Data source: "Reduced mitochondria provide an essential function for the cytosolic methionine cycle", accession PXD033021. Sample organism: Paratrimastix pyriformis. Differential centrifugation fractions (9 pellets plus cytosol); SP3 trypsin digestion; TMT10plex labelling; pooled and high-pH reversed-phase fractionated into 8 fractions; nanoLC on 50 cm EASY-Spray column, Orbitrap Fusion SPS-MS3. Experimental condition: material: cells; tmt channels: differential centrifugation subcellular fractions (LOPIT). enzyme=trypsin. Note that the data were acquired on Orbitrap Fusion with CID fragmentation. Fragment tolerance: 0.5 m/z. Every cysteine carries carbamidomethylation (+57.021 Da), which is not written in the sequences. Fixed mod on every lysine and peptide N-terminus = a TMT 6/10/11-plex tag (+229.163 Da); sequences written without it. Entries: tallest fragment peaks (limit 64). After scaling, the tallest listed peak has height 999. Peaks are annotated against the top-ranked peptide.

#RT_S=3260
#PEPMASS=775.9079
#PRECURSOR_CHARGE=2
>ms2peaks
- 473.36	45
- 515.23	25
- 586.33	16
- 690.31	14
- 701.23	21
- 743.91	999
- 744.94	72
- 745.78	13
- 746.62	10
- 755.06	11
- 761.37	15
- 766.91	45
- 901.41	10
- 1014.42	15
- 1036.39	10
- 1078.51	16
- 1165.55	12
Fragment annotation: 473.36 y2, 690.31 y4, 515.23 b3, 586.33 b4, 1078.51 b9, 766.91 p-H2O 2+
Best hit: GVEAGM[+15.9949]AGCPK
Confidence: very high, 99%
Modifications: oxidation on M6
Chemical formula: C59[13C]8H113N15[15N]2O20S2
Calculated mass: 1549.7998 Da
Explained intensity: 12%
Bond coverage: 4 of 10
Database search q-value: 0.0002
From protein: ornithine decarboxylase (PAPYR_3716, A0ABQ8UPN6)
Organism: Paratrimastix pyriformis
Measured neutral mass: 1549.801 Da
Order taken from the database: G1-E3, G5-A7, G8-C9, P10-K11